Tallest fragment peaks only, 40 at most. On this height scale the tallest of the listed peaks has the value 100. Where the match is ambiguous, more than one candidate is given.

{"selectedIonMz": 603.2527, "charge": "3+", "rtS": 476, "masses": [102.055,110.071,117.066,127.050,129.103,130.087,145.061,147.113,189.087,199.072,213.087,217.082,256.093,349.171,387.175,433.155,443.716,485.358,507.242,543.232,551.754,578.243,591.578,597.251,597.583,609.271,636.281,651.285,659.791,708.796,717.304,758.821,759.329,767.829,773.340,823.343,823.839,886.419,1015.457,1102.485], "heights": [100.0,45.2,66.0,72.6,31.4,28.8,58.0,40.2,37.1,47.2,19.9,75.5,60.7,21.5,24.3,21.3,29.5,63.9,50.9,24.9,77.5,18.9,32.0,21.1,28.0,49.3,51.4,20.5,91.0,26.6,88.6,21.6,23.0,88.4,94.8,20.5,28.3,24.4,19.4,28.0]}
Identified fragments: 102.055 -> E immonium | 773.340 -> y7 | 659.791 -> y12++ | 717.304 -> y13++ | 767.829 -> y14++ | 551.754 -> y10++ | 217.082 -> int SE | 127.050 -> b2-H2O | 117.066 -> a2 | 256.093 -> b3-H2O | 145.061 -> b2 | 636.281 -> y6 | 507.242 -> y5 | 609.271 -> y11++ | 199.072 -> int SE-H2O | 110.071 -> H immonium | 147.113 -> y1 | 189.087 -> int SE-CO | 129.103 -> y1-H2O | 443.716 -> y8++ | 130.087 -> y1-NH3 | 823.839 -> y15-NH3++ | 597.583 -> precursor-NH3+++ | 708.796 -> y13-NH3++ | 886.419 -> y8 | 387.175 -> y7++ | 759.329 -> y14-H2O++ 13C | 758.821 -> y14-H2O++ | 349.171 -> y3 | 433.155 -> int SETD | 597.251 -> precursor-H2O+++ | 823.343 -> y15-H2O++ | 651.285 -> y12-NH3++ | 1015.457 -> y9
Leading candidate: GSETDTDSEIHESASDK (very high)
Mods: none | Molecular formula: C70H110N20O36 | Monoisotopic mass: 1806.7392 Da | Error: -1.6 ppm | Bonds covered: 13 of 16 | Protein's organism: Homo sapiens

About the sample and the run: This sample is of Homo sapiens origin. The sample: method: Q Exactive, LC-MS/MS. Cleavage enzyme: trypsin. The spectra were recorded with HCD fragmentation.